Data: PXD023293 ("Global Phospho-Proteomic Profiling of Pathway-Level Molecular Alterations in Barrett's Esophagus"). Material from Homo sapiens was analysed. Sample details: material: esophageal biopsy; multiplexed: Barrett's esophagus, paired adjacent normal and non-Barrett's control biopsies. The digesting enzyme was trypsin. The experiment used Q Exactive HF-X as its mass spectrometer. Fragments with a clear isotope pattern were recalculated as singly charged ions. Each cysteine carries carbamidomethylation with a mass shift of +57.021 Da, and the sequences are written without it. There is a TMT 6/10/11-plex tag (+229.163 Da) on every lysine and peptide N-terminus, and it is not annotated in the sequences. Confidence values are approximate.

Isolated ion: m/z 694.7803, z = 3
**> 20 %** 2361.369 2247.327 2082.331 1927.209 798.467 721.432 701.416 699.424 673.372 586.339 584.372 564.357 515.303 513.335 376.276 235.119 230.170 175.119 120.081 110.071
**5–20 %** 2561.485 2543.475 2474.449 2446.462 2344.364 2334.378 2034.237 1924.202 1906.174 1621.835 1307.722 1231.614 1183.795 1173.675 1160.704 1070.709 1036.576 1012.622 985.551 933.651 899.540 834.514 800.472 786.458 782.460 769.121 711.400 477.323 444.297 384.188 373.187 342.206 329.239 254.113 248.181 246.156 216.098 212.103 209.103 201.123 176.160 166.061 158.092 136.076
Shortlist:
1. SQLDIIIHSLKK | 0.99
Molecular formula: C87[13C]12H171N20[15N]3O24
Precursor error: +0.5 ppm
Explained intensity: 34%
Bonds covered: 6 of 11
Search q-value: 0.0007
Organism: Homo sapiens
Labelled peaks: y_1 = 376.276; y_4 = 933.651; y_5 = 1070.709; y_6 = 1183.795; b_4 = 673.372; b_5 = 786.458; b_6 = 899.540; b_7 = 1012.622; prec = 2082.331; immonium H = 110.071; cleaved tag = 230.170